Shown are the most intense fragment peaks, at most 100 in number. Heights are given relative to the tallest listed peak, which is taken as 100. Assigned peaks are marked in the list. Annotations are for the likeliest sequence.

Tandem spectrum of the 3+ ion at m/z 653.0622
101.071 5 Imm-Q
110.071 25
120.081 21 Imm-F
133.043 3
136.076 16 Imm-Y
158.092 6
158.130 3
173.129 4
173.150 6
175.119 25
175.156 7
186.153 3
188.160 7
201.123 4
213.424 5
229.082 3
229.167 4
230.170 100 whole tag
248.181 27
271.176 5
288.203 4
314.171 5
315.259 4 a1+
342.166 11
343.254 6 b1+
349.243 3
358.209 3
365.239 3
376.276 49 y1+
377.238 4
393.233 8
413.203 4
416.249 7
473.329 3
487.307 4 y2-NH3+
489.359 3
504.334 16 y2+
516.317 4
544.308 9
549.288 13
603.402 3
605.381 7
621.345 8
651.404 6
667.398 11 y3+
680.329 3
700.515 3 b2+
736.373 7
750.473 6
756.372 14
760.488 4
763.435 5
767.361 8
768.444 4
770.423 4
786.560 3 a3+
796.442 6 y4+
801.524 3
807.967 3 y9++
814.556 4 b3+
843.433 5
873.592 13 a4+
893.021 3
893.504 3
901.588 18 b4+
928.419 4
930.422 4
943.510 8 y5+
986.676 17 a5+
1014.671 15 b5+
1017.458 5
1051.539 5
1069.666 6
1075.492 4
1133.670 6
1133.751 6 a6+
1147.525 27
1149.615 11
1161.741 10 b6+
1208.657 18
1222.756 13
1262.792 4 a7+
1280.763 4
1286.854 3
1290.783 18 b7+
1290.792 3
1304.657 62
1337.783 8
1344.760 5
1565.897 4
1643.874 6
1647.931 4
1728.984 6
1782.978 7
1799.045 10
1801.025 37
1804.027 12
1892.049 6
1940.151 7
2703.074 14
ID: (tmt)-LK(tmt)NSLFEYQK(tmt)
Match probability: 99%
Could also be: n/a
Elemental formula: C83[13C]12H152N17[15N]3O23
Mass error: -0.3 ppm
Backbone bonds with an ion: 9 of 9
Source protein: Fibrinogen alpha chain (FGA, P02671)
Position in protein: 88-97
Species: Homo sapiens
Order taken from the database: none

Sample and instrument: Origin (species): Homo sapiens. The sample: material: esophageal biopsy; multiplexed: Barrett's esophagus, paired adjacent normal and non-Barrett's control biopsies. The peptides come from proteins digested with trypsin. Measurements were performed with Q Exactive HF-X as the instrument. Fragment m/z values are singly charged equivalents where a charge could be assigned, and as recorded otherwise.